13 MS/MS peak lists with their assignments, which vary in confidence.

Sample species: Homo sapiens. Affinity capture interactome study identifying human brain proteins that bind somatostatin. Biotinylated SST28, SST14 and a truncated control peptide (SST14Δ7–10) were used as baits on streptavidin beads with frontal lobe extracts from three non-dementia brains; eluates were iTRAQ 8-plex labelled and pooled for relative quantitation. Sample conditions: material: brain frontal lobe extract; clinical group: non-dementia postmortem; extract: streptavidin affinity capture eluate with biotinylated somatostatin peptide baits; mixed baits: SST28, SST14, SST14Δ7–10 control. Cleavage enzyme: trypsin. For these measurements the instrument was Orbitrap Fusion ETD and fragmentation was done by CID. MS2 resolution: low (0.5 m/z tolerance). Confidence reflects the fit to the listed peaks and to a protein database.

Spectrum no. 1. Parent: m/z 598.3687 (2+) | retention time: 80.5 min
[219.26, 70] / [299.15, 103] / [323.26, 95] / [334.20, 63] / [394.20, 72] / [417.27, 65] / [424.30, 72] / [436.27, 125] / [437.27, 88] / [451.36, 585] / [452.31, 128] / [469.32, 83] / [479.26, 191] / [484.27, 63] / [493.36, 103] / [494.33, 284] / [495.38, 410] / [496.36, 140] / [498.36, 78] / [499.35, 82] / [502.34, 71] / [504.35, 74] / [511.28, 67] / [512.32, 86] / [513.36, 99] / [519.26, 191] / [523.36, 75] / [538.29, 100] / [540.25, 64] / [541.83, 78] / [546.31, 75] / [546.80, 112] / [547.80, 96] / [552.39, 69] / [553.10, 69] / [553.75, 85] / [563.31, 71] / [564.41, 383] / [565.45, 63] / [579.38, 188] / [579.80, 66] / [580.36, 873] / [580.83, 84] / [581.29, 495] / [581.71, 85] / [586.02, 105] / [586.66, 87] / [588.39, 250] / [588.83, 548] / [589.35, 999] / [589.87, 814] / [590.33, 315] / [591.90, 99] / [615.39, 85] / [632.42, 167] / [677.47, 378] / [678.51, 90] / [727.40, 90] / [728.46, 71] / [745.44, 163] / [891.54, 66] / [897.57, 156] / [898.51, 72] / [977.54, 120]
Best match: IGQGYLIK(+304.21)
Probability: 99%
Modified residues: an iTRAQ 8-plex tag on K8
Ions assigned: 299.15 is b3, 451.36 is y1, 452.31 is y1 13C, 502.34 is b5-17, 513.36 is y6^2, 519.26 is b5, 541.83 is y7^2, 546.31 is y2-18, 564.41 is y2, 565.45 is y2 13C, 589.35 is p-18^2, 615.39 is b6-17, 632.42 is b6, 677.47 is y3, 678.51 is y3 13C, 727.40 is b7-18, 745.44 is b7, 897.57 is y5, 898.51 is y5 13C

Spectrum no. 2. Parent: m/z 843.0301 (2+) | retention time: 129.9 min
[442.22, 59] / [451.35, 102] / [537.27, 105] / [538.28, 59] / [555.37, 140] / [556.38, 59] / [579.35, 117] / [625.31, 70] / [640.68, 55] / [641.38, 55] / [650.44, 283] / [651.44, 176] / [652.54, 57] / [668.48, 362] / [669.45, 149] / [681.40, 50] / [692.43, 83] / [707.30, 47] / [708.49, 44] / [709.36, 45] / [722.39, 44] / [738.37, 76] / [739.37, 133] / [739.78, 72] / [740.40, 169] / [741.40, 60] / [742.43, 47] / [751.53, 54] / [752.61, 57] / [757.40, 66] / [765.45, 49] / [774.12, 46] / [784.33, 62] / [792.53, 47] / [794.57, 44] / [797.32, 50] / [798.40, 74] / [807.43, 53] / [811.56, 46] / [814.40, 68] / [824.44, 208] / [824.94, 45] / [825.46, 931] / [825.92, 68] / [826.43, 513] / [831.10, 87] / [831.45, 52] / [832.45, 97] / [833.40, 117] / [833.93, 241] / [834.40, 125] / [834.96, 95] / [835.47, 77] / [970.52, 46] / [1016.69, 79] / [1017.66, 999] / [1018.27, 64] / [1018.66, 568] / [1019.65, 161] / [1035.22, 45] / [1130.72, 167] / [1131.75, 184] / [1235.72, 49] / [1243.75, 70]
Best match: VLGATLLPDLIQK(+304.21)
Probability: 99%
Modified residues: an iTRAQ 8-plex tag on K13
Ions assigned: 442.22 is b5, 451.35 is y1, 537.27 is b6-18, 555.37 is b6, 556.38 is b6 13C, 579.35 is y2, 650.44 is b7-18, 668.48 is b7, 669.45 is b7 13C, 692.43 is y3, 765.45 is b8, 833.93 is p-18^2, 1017.66 is y6, 1130.72 is y7, 1243.75 is y8

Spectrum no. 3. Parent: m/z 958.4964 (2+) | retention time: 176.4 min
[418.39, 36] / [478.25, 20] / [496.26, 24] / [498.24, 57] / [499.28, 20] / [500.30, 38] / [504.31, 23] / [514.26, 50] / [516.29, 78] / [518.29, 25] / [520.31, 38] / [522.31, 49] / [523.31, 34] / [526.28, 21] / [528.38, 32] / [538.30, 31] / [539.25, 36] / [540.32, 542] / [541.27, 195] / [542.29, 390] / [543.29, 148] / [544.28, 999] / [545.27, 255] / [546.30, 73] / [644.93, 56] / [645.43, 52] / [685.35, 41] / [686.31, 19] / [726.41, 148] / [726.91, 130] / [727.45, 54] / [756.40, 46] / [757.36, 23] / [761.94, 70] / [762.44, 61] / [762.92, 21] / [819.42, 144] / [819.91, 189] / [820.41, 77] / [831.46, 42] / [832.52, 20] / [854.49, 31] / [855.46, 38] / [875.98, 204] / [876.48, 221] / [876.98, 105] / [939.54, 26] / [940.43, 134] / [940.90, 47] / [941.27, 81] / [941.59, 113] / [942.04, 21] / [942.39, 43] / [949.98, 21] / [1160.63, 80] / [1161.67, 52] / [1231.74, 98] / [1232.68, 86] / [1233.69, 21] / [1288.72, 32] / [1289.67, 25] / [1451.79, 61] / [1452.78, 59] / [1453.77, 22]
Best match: (+304.21)-IQEGVESLAGYADIF
Probability: 90%
Modified residues: an iTRAQ 8-plex tag on the N-terminus
Ions assigned: 418.39 is b1, 518.29 is a2, 528.38 is b2-18, 685.35 is y6, 686.31 is y6 13C, 756.40 is y7, 757.36 is y7 13C, 831.46 is b5, 832.52 is b5 13C, 1160.63 is b8, 1161.67 is b8 13C, 1231.74 is b9, 1232.68 is b9 13C, 1288.72 is b10, 1289.67 is b10 13C, 1451.79 is b11, 1452.78 is b11 13C

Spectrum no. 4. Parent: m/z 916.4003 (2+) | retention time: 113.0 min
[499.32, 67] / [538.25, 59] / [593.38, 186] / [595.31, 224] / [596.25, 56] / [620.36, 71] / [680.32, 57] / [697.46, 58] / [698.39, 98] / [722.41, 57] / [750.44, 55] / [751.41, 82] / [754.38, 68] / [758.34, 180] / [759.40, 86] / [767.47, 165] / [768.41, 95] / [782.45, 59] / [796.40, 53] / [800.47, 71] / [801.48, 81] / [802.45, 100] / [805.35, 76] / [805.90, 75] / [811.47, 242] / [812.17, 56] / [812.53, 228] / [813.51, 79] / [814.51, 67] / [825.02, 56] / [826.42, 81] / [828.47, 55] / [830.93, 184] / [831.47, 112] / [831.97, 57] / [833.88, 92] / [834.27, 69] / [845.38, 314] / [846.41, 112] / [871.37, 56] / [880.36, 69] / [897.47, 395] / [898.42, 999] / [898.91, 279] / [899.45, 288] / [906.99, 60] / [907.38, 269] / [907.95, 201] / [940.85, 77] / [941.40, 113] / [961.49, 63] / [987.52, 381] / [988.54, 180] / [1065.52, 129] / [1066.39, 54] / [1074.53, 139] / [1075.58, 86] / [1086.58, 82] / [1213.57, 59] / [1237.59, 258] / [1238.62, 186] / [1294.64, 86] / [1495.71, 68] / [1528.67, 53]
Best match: (+304.21)-GGGGSFGYSYGGGSGGGF
Probability: 85%
Modified residues: an iTRAQ 8-plex tag on the N-terminus
Ions assigned: 538.25 is y7, 595.31 is y8, 596.25 is y8 13C, 620.36 is b5, 750.44 is b6-17, 758.34 is y9, 759.40 is y9 13C, 767.47 is b6, 768.41 is b6 13C, 796.40 is a7, 845.38 is y10, 846.41 is y10 13C, 907.38 is p-18^2, 987.52 is b8, 988.54 is b8 13C, 1065.52 is y12, 1066.39 is y12 13C, 1074.53 is b9, 1075.58 is b9 13C, 1237.59 is b10, 1238.62 is b10 13C, 1294.64 is b11, 1495.71 is b14

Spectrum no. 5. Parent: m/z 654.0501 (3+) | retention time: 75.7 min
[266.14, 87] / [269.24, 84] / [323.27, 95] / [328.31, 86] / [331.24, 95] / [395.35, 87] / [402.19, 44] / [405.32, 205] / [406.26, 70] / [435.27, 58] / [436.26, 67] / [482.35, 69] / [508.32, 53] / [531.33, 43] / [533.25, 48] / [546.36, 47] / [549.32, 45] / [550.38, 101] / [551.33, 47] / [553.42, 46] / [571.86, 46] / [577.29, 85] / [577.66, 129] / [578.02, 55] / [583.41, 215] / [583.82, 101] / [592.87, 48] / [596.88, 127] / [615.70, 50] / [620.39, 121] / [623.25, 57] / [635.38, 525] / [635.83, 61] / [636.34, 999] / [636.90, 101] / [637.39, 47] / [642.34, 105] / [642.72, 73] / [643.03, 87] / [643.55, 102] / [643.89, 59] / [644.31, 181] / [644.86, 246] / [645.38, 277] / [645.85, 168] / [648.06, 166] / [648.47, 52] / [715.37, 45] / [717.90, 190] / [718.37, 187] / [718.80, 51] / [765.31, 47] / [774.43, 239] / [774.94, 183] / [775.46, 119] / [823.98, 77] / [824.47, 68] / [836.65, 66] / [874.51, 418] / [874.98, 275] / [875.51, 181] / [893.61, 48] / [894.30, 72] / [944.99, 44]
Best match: VLTVINQTQK(+304.21)ENLR
Probability: 99%
Modified residues: an iTRAQ 8-plex tag on K10
Ions assigned: 266.14 is y4^2, 395.35 is b4-18, 402.19 is y3, 508.32 is b5-18, 531.33 is y4, 596.88 is y7^2, 648.06 is p-18^3, 717.90 is y9^2, 774.43 is y10^2, 823.98 is y11^2, 874.51 is y12^2, 893.61 is b13^2

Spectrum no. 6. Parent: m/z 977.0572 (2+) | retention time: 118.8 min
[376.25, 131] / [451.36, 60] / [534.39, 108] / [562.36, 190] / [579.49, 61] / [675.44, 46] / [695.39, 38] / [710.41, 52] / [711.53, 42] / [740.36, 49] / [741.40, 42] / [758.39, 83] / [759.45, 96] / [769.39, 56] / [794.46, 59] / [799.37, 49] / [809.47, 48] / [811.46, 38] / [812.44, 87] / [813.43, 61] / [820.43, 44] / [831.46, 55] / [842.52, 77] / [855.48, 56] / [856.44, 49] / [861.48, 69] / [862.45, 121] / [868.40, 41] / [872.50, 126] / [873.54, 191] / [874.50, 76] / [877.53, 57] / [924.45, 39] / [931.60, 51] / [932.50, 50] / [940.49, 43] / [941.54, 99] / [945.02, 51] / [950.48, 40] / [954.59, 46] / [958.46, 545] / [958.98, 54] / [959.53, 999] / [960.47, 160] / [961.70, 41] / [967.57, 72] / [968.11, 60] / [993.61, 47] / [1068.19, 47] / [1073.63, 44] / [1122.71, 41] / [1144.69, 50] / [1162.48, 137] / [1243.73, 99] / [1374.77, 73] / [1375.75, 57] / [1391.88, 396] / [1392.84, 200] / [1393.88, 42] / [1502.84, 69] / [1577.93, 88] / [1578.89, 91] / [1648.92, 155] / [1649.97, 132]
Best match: (+304.21)-AWPTAEIAVMGAK(+304.21)
Probability: 99%
Modified residues: an iTRAQ 8-plex tag on the N-terminus and an iTRAQ 8-plex tag on K13
Ions assigned: 376.25 is b1, 451.36 is y1, 534.39 is a2, 562.36 is b2, 579.49 is y3, 710.41 is y4, 809.47 is y5, 831.46 is b5, 968.11 is p-18^2, 993.61 is y7, 1073.63 is b7, 1122.71 is y8, 1144.69 is b8, 1243.73 is b9, 1391.88 is y11, 1392.84 is y11 13C, 1502.84 is b12, 1577.93 is y12, 1578.89 is y12 13C

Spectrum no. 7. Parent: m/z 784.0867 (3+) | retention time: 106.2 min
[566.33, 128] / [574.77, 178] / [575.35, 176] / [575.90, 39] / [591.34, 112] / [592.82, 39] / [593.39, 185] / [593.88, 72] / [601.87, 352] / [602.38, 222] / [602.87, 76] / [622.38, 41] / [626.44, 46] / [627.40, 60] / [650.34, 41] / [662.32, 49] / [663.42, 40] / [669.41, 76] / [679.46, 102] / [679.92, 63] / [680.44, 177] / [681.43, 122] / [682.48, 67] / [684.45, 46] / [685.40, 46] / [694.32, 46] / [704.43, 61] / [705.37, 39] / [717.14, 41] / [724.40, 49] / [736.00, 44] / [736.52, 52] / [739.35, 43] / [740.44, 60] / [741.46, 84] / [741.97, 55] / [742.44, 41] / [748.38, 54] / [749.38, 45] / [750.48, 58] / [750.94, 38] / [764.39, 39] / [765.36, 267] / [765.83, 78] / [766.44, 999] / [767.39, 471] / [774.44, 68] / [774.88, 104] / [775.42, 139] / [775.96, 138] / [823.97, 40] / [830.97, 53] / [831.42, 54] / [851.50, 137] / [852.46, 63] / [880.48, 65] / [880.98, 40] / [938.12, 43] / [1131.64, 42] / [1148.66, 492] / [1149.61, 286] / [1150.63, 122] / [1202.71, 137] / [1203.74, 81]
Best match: NQK(+304.21)VVEEAPSIFLDAETR
Probability: 99%
Modified residues: an iTRAQ 8-plex tag on K3
Ions assigned: 574.77 is y10^2, 591.34 is y5, 601.87 is b8^2, 704.43 is y6, 741.46 is b11-18^2, 750.48 is b11^2, 774.44 is b4, 823.97 is b12^2, 851.50 is y7, 852.46 is y7 13C, 938.12 is b14^2, 1148.66 is y10, 1149.61 is y10 13C, 1202.71 is b8, 1203.74 is b8 13C

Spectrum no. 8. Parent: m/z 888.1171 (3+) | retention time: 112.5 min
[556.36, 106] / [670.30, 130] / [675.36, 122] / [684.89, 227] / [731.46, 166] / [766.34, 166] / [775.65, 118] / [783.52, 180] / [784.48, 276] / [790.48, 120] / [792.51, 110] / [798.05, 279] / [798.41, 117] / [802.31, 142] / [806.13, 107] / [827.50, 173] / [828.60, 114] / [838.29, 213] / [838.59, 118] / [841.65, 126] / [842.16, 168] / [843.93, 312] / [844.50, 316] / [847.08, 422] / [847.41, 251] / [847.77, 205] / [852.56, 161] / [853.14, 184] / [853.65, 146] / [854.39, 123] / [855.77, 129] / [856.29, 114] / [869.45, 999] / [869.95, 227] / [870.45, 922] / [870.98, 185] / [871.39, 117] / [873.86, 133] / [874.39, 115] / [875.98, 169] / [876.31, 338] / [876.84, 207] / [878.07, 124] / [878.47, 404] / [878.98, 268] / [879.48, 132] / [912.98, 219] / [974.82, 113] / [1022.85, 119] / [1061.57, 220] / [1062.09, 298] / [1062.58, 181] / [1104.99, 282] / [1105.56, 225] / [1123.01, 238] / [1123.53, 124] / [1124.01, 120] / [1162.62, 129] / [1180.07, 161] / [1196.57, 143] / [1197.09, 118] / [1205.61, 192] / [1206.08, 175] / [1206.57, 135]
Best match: (+304.21)-ISSSK(+304.21)GSLGGGFSSGGFSGGSFS
Probability: 90%
Modified residues: an iTRAQ 8-plex tag on the N-terminus and an iTRAQ 8-plex tag on K5
Ions assigned: 556.36 is b5^2, 670.30 is y7-18, 802.31 is y9, 843.93 is b12^2, 878.47 is b13-18^2, 1061.57 is b17^2, 1104.99 is b18^2, 1123.01 is y22^2, 1205.61 is b21^2

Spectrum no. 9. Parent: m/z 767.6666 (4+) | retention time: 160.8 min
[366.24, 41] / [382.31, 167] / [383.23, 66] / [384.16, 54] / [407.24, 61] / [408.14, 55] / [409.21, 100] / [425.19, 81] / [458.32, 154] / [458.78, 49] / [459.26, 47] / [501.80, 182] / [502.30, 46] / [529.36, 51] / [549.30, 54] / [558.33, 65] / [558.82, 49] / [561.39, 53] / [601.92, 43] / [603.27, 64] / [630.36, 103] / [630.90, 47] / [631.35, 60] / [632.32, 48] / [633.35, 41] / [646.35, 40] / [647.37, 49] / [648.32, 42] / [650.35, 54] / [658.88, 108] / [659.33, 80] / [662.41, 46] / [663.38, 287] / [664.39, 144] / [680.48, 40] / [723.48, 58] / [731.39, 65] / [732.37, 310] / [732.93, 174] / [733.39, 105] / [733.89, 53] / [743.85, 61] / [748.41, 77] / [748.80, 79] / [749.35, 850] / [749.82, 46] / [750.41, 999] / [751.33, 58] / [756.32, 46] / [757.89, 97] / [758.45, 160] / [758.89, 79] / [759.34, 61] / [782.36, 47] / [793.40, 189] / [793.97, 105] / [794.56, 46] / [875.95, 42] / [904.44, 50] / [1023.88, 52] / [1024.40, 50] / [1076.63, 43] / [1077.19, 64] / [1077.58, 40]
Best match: (+304.21)-LVYVFSQDFTVFGGSLSGAHAQK(+304.21) with an M+1 precursor
Probability: 90%
Modified residues: an iTRAQ 8-plex tag on the N-terminus and an iTRAQ 8-plex tag on K23
Ions assigned: 458.32 is y6^2, 501.80 is y7^2, 630.36 is y10^2, 658.88 is y11^2, 662.41 is b3-18, 680.48 is b3, 732.37 is y12^2, 793.40 is b11-18^2

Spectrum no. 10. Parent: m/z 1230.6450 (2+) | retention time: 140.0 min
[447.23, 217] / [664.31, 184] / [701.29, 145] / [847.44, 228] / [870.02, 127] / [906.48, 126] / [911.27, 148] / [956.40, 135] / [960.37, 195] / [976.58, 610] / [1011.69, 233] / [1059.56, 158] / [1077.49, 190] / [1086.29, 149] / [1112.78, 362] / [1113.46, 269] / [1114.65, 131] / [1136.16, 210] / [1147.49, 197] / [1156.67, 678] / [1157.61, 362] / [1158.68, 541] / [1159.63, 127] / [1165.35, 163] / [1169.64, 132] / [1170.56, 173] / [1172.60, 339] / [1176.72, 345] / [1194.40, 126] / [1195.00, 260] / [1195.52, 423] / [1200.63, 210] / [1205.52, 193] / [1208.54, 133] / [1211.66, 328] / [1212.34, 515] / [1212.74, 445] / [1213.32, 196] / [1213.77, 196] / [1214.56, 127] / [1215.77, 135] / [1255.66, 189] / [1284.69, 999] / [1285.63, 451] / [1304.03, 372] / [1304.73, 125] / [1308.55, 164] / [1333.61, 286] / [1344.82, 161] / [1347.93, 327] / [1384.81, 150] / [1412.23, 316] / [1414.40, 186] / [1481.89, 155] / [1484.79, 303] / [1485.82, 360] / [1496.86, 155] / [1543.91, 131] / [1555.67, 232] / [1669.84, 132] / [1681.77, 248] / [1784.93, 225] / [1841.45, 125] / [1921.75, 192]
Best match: (+304.21)-IMDQAITVGAPVIGLN(+0.98)DSGGAR
Probability: 60%
Ions assigned: 447.23 is y5, 664.31 is b3, 847.44 is y9, 960.37 is y10, 976.58 is b6, 1059.56 is y11, 1077.49 is b7, 1156.67 is y12, 1157.61 is y12 13C, 1158.68 is b8-18, 1176.72 is b8, 1215.77 is b9-18, 1284.69 is y14, 1285.63 is y14 13C, 1304.73 is b10, 1384.81 is b11-17, 1484.79 is y16

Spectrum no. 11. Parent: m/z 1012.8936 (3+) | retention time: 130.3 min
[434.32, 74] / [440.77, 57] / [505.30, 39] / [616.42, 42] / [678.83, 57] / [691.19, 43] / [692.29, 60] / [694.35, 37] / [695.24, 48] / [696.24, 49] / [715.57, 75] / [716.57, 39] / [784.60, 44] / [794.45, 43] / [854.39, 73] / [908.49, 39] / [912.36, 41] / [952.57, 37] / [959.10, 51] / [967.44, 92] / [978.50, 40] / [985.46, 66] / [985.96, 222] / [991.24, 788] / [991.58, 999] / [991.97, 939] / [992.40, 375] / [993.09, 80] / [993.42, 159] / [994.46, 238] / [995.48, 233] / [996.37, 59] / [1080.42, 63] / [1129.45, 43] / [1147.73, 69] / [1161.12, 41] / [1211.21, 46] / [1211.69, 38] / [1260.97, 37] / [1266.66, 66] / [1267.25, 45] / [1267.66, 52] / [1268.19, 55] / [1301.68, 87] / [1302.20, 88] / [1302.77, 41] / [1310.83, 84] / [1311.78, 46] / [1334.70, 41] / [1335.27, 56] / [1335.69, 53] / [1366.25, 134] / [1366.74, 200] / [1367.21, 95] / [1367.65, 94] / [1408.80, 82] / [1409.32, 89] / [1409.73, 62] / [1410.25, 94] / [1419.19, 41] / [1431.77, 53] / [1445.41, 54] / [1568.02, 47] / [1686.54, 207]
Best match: (+304.21)-EAGGNM(+15.99)SIQ(+0.98)FLGTVYK(+304.21)VNILTR
Probability: 45%
Could also be: (+304.21)-EAGGNM(+15.99)SIQFLGTVYK(+304.21)VNILTR with an M+1 precursor, 35%
Ions assigned under the best match: 434.32 is b1, 505.30 is b2, 616.42 is y5, 715.57 is y6, 716.57 is y6 13C, 784.60 is y11^2, 967.44 is b7, 1080.42 is b8, 1147.73 is y7, 1211.21 is b17^2, 1266.66 is y20^2, 1268.19 is b18^2, 1302.20 is y21^2, 1310.83 is y8, 1311.78 is y8 13C, 1431.77 is b21^2, 1568.02 is y11

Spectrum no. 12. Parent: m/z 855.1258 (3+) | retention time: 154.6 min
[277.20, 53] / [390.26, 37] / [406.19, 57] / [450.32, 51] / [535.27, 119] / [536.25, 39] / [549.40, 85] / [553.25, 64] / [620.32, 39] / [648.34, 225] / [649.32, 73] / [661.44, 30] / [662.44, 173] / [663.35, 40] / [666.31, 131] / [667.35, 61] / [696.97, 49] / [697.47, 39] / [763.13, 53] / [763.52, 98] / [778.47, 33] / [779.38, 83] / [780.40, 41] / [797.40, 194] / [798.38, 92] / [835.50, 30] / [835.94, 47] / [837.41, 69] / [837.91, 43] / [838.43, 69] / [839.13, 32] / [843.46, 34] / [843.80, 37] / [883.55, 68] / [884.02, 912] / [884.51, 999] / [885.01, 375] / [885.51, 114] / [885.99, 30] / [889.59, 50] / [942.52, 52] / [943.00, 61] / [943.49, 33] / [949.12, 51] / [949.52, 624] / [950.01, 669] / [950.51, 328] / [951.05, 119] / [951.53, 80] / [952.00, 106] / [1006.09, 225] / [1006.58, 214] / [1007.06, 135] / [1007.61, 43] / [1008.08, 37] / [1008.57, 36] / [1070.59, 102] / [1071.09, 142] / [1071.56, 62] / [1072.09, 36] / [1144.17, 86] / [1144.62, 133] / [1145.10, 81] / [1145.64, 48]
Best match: EFFEIMPNYAK(+304.21)NIIVGFAR
Probability: 99%
Modified residues: an iTRAQ 8-plex tag on K11
Ions assigned: 277.20 is b2, 406.19 is b3-18, 450.32 is y4, 535.27 is b4-18, 536.25 is b4-18 13C, 549.40 is y5, 553.25 is b4, 648.34 is b5-18, 649.32 is b5-18 13C, 661.44 is y9^2, 662.44 is y6, 663.35 is y6 13C, 666.31 is b5, 667.35 is b5 13C, 696.97 is y10^2, 763.52 is y17^3, 778.47 is y11^2, 779.38 is b6-18, 780.40 is b6-18 13C, 797.40 is b6, 798.38 is b6 13C, 835.50 is y12^2, 837.91 is b11^2, 884.51 is y13^2, 889.59 is y8, 950.01 is y14^2, 1006.09 is y15^2, 1071.09 is y16^2, 1144.62 is y17^2

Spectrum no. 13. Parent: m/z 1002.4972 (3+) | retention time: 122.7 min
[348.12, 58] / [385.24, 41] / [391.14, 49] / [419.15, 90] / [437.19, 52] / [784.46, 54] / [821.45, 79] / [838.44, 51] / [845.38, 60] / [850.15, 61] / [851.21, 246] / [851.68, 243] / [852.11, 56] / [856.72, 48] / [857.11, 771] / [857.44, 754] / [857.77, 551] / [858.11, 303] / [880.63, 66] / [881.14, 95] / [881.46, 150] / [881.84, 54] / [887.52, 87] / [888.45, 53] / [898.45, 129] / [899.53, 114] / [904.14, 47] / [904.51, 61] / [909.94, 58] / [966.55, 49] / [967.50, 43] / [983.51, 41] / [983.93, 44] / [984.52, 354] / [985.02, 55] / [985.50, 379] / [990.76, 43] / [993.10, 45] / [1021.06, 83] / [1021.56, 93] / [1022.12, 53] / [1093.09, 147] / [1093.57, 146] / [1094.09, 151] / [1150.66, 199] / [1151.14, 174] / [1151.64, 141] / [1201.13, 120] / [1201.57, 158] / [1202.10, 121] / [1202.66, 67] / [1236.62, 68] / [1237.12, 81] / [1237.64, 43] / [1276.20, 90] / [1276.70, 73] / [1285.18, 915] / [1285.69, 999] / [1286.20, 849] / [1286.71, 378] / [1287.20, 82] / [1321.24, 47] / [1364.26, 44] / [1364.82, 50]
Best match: YDSAPATDGSGTALGWTVAWK(+304.21)NNYR
Probability: 90%
Modified residues: an iTRAQ 8-plex tag on K21
Ions assigned: 348.12 is b3-18, 419.15 is b4-18, 437.19 is b4, 857.11 is y21^3, 881.14 is y22^3, 1021.06 is y15^2, 1093.09 is y17^2, 1150.66 is y18^2, 1201.57 is y19^2, 1237.12 is y20^2, 1276.20 is y21-18^2, 1285.18 is y21^2, 1364.26 is y23^2